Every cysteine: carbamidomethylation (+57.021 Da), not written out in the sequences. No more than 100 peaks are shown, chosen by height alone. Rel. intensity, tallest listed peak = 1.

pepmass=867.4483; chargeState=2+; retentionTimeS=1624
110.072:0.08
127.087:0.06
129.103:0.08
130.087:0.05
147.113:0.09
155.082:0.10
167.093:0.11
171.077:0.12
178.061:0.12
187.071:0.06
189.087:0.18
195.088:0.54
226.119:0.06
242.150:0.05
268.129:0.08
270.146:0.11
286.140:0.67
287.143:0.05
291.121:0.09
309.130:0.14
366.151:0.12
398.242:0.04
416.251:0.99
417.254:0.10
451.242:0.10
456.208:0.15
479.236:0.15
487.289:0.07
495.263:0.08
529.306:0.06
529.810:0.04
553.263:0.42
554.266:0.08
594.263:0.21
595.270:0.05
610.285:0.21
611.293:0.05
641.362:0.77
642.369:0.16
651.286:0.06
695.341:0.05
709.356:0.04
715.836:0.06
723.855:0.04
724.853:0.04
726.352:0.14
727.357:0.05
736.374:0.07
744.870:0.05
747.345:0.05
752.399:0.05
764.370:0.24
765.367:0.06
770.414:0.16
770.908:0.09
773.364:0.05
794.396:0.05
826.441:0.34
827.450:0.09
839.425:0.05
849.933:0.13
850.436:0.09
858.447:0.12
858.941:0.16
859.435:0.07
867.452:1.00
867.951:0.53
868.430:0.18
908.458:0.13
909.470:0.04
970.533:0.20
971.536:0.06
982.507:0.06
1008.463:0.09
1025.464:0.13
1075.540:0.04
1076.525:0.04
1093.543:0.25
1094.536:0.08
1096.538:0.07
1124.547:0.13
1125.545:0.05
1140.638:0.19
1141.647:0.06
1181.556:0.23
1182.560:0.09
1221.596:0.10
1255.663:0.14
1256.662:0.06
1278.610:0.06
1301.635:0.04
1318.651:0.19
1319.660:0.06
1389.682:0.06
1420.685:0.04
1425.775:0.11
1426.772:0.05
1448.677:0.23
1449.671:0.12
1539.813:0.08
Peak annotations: none made
Rank 1: unidentified
Measured neutral mass: 1732.882 Da

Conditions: Species: Homo sapiens. Experimental condition: material: tumor tissue; clinical group: papillary craniopharyngioma. Enzyme: trypsin. MS instrument: Q Exactive Plus | fragmentation: HCD.